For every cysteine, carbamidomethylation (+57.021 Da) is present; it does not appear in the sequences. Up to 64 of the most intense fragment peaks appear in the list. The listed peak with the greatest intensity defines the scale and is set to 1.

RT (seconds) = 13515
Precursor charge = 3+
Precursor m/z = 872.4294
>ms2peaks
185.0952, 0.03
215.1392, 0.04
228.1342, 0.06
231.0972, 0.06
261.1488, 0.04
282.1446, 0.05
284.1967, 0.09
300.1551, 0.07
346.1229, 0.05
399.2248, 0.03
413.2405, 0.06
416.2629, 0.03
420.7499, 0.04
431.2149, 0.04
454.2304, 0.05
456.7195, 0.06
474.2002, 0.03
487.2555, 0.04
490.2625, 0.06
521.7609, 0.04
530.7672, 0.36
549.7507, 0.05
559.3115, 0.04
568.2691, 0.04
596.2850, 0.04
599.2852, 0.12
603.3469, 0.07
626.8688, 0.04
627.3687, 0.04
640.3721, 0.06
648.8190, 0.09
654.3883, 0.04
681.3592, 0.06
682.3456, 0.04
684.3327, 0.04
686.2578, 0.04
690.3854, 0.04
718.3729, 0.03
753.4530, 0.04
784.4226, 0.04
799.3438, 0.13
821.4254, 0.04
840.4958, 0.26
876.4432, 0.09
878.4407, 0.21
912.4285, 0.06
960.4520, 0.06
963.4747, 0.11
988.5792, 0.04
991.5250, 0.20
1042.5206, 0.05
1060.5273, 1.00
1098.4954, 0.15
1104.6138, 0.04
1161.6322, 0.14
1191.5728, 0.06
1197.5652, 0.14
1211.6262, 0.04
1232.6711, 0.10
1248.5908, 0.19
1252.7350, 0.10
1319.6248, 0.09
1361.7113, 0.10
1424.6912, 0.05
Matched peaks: 1060.5273 [y10] | 530.7672 [y10²⁺] | 1248.5908 [y12] | 1098.4954 [b10] | 1197.5652 [b11] | 799.3438 [b7] | 963.4747 [y9] | 876.4432 [y8] | 1319.6248 [y13] | 603.3469 [y5] | 300.1551 [IAD internal] | 912.4285 [b8] | 228.1342 [VAG internal] | 231.0972 [b2] | 1191.5728 [y11] | 490.2625 [y4] | 413.2405 [IIAD internal] | 1424.6912 [b14] | 1042.5206 [y10-H2O] | 346.1229 [b3] | 454.2304 [PDQI internal] | 686.2578 [b6] | 596.2850 [y11²⁺] | 521.7609 [y10-H2O²⁺] | 399.2248 [IADV internal] | 718.3729 [y6]
Candidates:
  TEDPDQIIADVVAGMPSGTDLSVER - 90%
Modified residues: none; Molecular formula: C109H179N29O43S; Theoretical neutral mass: 2614.2432 Da; Share of listed intensity explained: 55%; Order taken from the database: T1-E2, P4-Q6, A9-D10, G18-T19, S22-R25

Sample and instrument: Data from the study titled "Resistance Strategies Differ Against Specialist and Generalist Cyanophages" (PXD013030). Peptides were generated by digestion with trypsin. Measured on Q Exactive (HCD).